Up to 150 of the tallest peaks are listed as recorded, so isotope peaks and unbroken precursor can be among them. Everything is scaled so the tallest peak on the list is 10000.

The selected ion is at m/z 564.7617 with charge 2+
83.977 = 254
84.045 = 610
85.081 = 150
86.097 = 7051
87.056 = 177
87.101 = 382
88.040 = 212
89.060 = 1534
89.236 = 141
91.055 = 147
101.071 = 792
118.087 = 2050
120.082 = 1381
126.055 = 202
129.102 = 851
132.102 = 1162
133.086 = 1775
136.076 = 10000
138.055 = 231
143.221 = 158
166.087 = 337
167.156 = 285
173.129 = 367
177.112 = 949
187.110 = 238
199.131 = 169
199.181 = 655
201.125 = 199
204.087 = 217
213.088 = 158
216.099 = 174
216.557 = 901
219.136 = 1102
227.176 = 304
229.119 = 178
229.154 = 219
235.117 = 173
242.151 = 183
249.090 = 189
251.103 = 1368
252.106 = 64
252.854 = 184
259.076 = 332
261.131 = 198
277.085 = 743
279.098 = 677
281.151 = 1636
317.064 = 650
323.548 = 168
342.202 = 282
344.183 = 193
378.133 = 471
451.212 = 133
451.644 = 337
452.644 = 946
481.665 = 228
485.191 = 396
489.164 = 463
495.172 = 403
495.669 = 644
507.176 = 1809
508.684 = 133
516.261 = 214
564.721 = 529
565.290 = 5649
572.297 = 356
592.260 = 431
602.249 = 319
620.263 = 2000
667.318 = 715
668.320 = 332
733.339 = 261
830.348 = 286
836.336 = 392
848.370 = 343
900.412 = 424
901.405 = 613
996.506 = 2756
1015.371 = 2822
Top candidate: M[+15.9949]ETEILDYV
Confidence: 0.99
Modified residues: oxidation on M1; Elemental formula: C49H77N9O19S; Calculated mass: 1127.5056 Da; Error: +2.8 ppm; Intensity explained: 49%; Bonds covered: 7 of 8; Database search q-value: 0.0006; Source protein: General transcription factor 3C polypeptide 5 (GTF3C5, Q9Y5Q8); Species: Homo sapiens; Residues the ladder does not order: M1-E2
Ion assignments: 84.05 (immonium E-H2O), 86.10 (immonium L/I), 87.10 (immonium L/I M+1), 88.04 (immonium D), 118.09 (y1), 136.08 (immonium Y), 199.18 (int(IL-CO)), 201.13 (int(LD-CO)), 213.09 (b2-CH4SO), 227.18 (int(IL)), 229.12 (int(LD)), 249.09 (a2), 251.10 (int(DY-CO)), 252.11 (int(DY-CO) M+1), 259.08 (b2-H2O), 277.09 (b2), 279.10 (int(DY)), 281.15 (y2), 342.20 (int(ILD)), 344.18 (int(TEI)), 378.13 (b3), 489.16 (b4-H2O), 507.18 (b4), 602.25 (b5-H2O), 620.26 (b5), 733.34 (b6), 830.35 (b7-H2O), 848.37 (b7)

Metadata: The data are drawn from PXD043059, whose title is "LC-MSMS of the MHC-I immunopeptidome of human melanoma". Origin (species): Homo sapiens. Sample details: extract: MHC class I immunoprecipitated peptides. Was there a digestion step? No, the peptides were measured without protease treatment. Acquisition instrument: orbitrap.